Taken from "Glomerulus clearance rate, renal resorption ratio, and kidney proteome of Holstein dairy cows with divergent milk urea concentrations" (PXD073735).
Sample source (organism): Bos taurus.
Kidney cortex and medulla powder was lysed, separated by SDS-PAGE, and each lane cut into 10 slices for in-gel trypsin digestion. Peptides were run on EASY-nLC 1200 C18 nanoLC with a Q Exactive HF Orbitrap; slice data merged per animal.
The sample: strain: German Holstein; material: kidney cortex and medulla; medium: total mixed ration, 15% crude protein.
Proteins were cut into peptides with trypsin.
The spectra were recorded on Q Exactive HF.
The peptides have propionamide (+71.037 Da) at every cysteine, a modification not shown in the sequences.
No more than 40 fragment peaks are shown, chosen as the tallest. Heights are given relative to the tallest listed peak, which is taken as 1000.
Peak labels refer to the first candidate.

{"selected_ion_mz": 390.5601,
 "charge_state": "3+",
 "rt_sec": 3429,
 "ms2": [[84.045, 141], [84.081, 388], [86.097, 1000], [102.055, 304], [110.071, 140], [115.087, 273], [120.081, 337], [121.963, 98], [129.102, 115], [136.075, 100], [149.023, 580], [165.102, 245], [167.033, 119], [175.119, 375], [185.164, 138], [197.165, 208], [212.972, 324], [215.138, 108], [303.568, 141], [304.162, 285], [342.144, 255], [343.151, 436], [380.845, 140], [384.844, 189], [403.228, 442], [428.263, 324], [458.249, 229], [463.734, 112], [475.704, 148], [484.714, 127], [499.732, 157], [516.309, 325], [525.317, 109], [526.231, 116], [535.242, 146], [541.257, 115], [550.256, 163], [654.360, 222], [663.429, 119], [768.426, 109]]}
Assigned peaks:
- 175.119: y1 +R
- 304.162: y2 +E
- 403.228: y3 +V
- 516.309: y4 +L
- 428.263: b3 +KWL
- 525.317: b4 +P
- 654.360: b5 +E
- 84.045: E-H2O immonium
- 84.081: K-NH3 immonium
- 86.097: L/I immonium
- 102.055: E immonium
Suggested sequence: KWLPELVER
Conf.: firm
Other possibilities: none found
Modified residues: none
Theoretical neutral mass: 1168.6604 Da
Intensity explained: 42%
Bond coverage: 6 of 8
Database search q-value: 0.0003
Taxon: Bos taurus
Measured neutral mass: 1168.658 Da
Stretches of unproven order: K1-L3